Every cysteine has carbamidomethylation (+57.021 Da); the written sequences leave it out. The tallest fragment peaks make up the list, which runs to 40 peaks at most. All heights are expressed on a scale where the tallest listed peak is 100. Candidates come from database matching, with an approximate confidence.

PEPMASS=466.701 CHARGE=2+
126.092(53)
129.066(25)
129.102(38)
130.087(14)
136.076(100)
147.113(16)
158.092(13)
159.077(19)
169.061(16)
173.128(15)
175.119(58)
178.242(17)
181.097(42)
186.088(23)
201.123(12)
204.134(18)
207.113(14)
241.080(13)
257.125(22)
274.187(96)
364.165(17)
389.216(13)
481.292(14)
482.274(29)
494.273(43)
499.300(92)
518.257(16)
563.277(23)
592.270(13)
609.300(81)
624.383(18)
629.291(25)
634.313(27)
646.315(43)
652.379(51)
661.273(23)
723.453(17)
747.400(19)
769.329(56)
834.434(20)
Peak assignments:
  175.12 y1 +R
  274.19 y2 +V
  494.27 y4 +GY
  609.30 y5 +D
  769.33 y6 +C
  158.09 y1-NH3
  592.27 y5-NH3
  136.08 imm(Y)
Proposed sequence: YCDGYVR
Confidence: 0.99
Not ruled out: none in contention
Mods: only the fixed ones
Molecular formula: C40H57N11O13S
Calculated mass: 931.3858 Da
Explained intensity: 36%
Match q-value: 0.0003
Measured neutral mass: 931.387 Da
Order taken from the database: G4-Y5
Likely interfering peptide: VSLATEASR [z=2] - y5 563.28, y6 634.31, y7 747.40, y8 834.43

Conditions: The sample was sourced from Moorella thermoacetica ATCC 39073. Experimental condition: strain: ATCC 39073. Enzyme: trypsin. MS2 spectra: HCD, acquired on Orbitrap Fusion Lumos.